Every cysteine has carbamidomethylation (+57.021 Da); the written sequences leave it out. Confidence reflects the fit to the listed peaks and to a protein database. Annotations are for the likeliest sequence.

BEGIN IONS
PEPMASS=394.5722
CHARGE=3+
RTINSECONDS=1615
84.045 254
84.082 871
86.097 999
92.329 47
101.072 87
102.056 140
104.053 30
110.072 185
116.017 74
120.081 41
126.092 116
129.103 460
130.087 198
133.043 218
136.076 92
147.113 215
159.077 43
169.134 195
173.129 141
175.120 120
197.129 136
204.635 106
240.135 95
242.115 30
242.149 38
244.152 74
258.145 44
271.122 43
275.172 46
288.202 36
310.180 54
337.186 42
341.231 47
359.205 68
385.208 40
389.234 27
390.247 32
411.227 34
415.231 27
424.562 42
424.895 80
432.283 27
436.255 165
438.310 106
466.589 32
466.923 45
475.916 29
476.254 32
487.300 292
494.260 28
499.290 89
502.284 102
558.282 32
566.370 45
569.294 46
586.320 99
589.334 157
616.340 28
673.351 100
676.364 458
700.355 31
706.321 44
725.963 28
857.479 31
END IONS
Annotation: y_1 = 147.11; y_3 = 390.25; y_4 = 487.30; y_4++ = 244.15; y_5 = 616.34; y_7 = 857.48; b_4 = 438.31; b_5 = 566.37; y_1-H2O = 129.10; y_1-NH3 = 130.09; b_5-NH3++ = 275.17; immonium E-H2O = 84.05; immonium K-NH3 = 84.08; immonium L/I = 86.10; immonium Q = 101.07; immonium E = 102.06
Best match: KPVLQEPSRK
Assignment confidence: secure, 99%
Next best: none
PTMs: none
Elemental formula: C52H92N16O15
Explained intensity: 50%
Backbone bonds with an ion: 6 of 9
Observed mass: 1180.695 Da

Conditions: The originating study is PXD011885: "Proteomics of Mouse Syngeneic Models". Species: Mus musculus. Experimental condition: strain: F9; tumor type: teratocarcinoma; extract: membrane-enriched fraction. enzyme=trypsin. The measurements used Q Exactive as the mass spectrometer and HCD for fragmentation.